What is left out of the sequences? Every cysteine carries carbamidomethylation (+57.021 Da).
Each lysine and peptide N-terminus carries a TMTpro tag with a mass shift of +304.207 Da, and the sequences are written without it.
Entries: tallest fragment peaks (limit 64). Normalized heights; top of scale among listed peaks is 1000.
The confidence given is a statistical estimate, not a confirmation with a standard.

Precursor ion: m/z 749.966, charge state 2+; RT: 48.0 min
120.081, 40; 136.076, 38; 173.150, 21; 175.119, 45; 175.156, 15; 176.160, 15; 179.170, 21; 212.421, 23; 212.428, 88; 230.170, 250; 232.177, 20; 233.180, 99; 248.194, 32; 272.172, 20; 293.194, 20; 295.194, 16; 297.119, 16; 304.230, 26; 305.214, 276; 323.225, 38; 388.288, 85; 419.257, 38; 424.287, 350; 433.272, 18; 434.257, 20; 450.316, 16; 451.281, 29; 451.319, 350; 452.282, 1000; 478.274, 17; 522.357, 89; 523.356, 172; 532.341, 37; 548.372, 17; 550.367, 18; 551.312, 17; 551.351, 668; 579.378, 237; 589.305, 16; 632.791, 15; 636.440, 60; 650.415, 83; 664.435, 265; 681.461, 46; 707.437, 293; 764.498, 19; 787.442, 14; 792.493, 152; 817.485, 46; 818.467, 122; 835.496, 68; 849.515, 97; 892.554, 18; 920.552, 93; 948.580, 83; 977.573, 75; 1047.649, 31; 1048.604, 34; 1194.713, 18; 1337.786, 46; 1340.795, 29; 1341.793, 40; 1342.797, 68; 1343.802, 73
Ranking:
* FVIQGAGAK - firm
Elemental formula: C57[13C]14H117N13[15N]4O17
Calculated monoisotopic mass: 1497.9164 Da
Explained intensity: 75%
Bonds covered: 8 of 8
Explained peaks: immonium F 120.08, intact tag 305.21, a(1) 424.29, y(1) 451.32, b(1) 452.28, y(2) 522.36, a(2) 523.36, b(2) 551.35, y(3) 579.38, a(3) 636.44, y(4) 650.42, b(3) 664.44, y(5) 707.44, a(4) 764.50, b(4) 792.49, y(6)-NH3 818.47, y(6) 835.50, b(5) 849.52, a(6) 892.55, b(6) 920.55, y(7) 948.58, b(7) 977.57, y(8) 1047.65, b(8) 1048.60

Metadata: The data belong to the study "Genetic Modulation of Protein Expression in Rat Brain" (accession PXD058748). Species: Rattus norvegicus. Sample details: material: whole brain. Digested with trypsin. Peptides were fragmented with HCD and the spectra were recorded on Orbitrap Fusion.